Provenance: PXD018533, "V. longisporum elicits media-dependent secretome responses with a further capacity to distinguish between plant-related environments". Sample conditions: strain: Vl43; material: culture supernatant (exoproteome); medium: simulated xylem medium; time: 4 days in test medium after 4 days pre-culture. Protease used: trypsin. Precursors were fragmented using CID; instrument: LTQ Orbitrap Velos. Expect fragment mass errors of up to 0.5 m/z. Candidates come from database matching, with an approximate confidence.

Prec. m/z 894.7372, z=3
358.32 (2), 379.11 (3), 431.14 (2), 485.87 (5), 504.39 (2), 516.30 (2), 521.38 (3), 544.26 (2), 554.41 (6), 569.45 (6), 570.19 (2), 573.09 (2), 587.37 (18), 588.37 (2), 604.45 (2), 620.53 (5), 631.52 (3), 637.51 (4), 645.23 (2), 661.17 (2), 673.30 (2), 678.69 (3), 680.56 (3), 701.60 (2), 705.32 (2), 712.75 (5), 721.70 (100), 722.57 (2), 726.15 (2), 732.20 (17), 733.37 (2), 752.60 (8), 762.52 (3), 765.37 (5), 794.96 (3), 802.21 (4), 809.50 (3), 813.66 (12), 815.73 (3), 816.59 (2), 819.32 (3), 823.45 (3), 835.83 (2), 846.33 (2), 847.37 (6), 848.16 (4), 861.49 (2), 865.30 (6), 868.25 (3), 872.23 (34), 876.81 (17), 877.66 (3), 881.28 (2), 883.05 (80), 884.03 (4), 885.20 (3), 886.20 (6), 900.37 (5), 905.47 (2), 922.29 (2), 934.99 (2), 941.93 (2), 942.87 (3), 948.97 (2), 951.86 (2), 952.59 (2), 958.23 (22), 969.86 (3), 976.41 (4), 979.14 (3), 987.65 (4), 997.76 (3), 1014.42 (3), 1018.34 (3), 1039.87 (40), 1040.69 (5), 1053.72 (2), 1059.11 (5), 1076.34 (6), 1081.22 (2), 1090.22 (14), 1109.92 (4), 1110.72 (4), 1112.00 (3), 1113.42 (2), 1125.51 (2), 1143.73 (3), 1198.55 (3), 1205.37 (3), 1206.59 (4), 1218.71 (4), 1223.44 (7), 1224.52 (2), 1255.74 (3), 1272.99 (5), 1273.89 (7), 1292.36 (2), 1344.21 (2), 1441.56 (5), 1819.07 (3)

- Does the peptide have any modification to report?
  Yes, it is modified: carbamidomethylation on C14.

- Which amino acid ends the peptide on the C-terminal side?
  It is lysine (K).

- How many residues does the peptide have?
  24 residues.

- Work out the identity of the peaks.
  587.37 -> b5-H2O; 588.37 -> b5-H2O iso1; 705.32 -> b13²⁺; 721.70 -> y13²⁺; 794.96 -> y14²⁺; 823.45 -> y15²⁺; 865.30 -> b7-H2O; 872.23 -> y16²⁺; 883.05 -> b7; 884.03 -> b7 iso1; 900.37 -> y17²⁺; 958.23 -> y18²⁺; 976.41 -> y9; 1039.87 -> y19²⁺; 1076.34 -> b10-H2O; 1090.22 -> y20²⁺; 1223.44 -> b11-H2O; 1224.52 -> b11-H2O iso1; 1441.56 -> y13

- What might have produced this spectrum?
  {"EPYNTYDGPGFPAC(cam)HDVAAVYNPK": "99%"}

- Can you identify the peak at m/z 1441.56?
  m/z 1441.56 is labelled y13, which refers to the last 13 residues (PACHDVAAVYNPK), charge 1+.